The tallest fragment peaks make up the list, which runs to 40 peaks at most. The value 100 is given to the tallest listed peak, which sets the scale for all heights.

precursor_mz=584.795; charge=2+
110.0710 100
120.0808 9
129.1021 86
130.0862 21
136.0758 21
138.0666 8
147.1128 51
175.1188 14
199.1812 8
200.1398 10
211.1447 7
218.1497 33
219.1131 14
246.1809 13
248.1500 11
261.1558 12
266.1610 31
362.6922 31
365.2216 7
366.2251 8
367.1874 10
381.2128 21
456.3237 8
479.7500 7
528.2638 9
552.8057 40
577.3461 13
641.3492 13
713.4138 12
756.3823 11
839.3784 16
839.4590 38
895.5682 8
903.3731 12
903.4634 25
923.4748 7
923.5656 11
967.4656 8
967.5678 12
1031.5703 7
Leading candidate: HKFDLM[+15.9949]YAK
P(correct): 0.99
Formula: C54H81N13O14S
Theoretical neutral mass: 1167.5747 Da
Bonds covered: 4 of 8
Measured neutral mass: 1167.575 Da
Fragment annotation:
m/z 110.0710: imm(H)
m/z 129.1021: y1-H2O
m/z 147.1128: y1
m/z 218.1497: y2
m/z 266.1610: b2
m/z 136.0758: imm(Y)
m/z 130.0862: y1-NH3
m/z 381.2128: y3
m/z 248.1500: b2-H2O
m/z 200.1398: y2-H2O
m/z 120.0808: imm(F)

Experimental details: The sample comes from Homo sapiens. Experimental condition: clinical group: histologically normal; time: adult; material: frontal cortex; extract: basic reversed-phase peptide fractionation; method: basic reversed-phase fractionation, LTQ Orbitrap Elite; fraction: 13. Peptide fragmentation: HCD.